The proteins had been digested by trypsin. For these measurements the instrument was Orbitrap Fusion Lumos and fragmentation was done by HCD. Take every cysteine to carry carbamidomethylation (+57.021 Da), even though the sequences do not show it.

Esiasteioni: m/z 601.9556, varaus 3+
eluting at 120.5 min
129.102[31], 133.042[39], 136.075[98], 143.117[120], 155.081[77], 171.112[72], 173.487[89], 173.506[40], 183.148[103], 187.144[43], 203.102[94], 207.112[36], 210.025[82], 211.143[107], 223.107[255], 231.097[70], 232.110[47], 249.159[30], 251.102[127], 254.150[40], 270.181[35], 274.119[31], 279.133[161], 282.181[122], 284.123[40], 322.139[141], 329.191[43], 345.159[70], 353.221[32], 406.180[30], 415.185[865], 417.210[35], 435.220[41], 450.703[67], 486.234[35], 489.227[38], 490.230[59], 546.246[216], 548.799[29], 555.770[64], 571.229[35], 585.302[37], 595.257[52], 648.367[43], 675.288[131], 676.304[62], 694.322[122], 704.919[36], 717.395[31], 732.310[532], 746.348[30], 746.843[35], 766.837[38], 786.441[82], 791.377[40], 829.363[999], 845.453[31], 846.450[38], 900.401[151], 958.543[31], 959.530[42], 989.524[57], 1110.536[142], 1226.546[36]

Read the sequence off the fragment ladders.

Neutral mass 1802.845 Da (precursor m/z 601.9556, 3+).

y ladder from the C-terminus, baseline water + proton = 19.018:
y? 329.191: +310.173 = an unread stretch
y? 489.227: +160.036 = C(+57.02)
y? 546.246: +57.019 = G
y? 675.288: +129.042 = E
y? 732.310: +57.022 = G
y? 829.363: +97.053 = P
y? 900.401: +71.038 = A
y? 1110.536: +210.135 = a gap that could be L/I + P
The whole peptide (MH+) lies 693.32 above the last y ion, matching an unread stretch

b series, read from the N-terminus, starting from a proton (1.007):
b2 251.102: +250.095 = a gap that could be S + Y
b3 322.139: +71.037 = A
b4 435.220: +113.081 = L/I
b5 595.257: +160.037 = C(+57.02)
b6 694.322: +99.065 = V
b7 791.377: +97.055 = P

Joining the ladders at b 791.377 and y 900.401: 113.08 = L/I

Together the steps give <250.095>ALCVPLAPGEGC<310.173>, with each open stretch written as its mass. Leu and Ile weigh the same, so both are written L.

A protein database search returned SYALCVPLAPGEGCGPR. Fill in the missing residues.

SY accounts for the 250.095 gap (calc. 250.095).
GPR accounts for the 310.173 gap (calc. 310.175).
Its calculated mass is 1802.844 Da, and the precursor gives 1802.845.

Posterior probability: 0.99
Fragment matches: 829.363: y8, 415.185: y8++, 732.310: y7, 223.107: a2, 546.246: y5, 900.401: y9, 1110.536: y11, 322.139: b3, 675.288: y6, 251.102: b2, 694.322: b6, 282.181: int. PLA, 211.143: int. PL, 183.148: int. PL-CO, 136.075: imm Y, 155.081: int. PG, 345.159: int. ALC, 450.703: y9++, 555.770: y11++, 595.257: b5, 329.191: y3, 435.220: b4, 284.123: int. PGE, 791.377: b7, 133.042: imm C(cam), 489.227: y4, 417.210: b4-H2O, 406.180: y8-H2O++